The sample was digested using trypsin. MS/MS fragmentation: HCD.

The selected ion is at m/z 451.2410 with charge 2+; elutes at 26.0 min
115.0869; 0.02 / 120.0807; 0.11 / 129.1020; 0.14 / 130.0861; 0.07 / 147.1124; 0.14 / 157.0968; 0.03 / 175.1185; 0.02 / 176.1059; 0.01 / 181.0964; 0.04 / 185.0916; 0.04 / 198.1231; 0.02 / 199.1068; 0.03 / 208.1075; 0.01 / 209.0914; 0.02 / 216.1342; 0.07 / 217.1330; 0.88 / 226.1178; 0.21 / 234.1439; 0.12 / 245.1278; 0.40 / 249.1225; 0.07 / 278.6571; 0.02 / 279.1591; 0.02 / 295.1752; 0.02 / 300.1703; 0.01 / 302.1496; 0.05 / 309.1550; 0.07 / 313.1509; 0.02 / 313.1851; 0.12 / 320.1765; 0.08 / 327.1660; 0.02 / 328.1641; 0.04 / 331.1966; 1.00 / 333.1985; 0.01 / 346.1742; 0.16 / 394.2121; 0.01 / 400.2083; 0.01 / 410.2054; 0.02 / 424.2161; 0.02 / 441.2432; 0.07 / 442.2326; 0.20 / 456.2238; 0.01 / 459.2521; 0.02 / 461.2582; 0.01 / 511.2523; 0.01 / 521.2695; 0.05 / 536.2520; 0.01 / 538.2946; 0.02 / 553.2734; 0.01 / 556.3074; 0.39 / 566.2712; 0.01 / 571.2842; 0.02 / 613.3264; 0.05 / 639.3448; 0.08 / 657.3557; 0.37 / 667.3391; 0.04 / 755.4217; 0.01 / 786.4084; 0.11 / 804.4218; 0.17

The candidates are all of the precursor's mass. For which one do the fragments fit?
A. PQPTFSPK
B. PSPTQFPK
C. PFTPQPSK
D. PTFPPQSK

Which one? C, PFTPQPSK.

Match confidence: almost certain, 99%
Explained peaks:
147.1124	y(1)
234.1439	y(2)
331.1966	y(3)
459.2521	y(4)
556.3074	y(5)
278.6571	y(5)^2
657.3557	y(6)
804.4218	y(7)
245.1278	b(2)
346.1742	b(3)
571.2842	b(5)
129.1020	y(1)-H2O
130.0861	y(1)-NH3
216.1342	y(2)-H2O
313.1851	y(3)-H2O
441.2432	y(4)-H2O
538.2946	y(5)-H2O
639.3448	y(6)-H2O
320.1765	y(6)-H2O^2
786.4084	y(7)-H2O
328.1641	b(3)-H2O
553.2734	b(5)-H2O
217.1330	a(2)
442.2326	precursor-H2O^2
157.0968	PS-CO internal
181.0964	TP-H2O internal
185.0916	PS internal
198.1231	PQ-CO internal
199.1068	TP internal
226.1178	PQ internal
249.1225	FT internal
309.1550	TPQ-H2O internal
313.1509	QPS internal
327.1660	TPQ internal
424.2161	TPQP internal
120.0807	Imm-F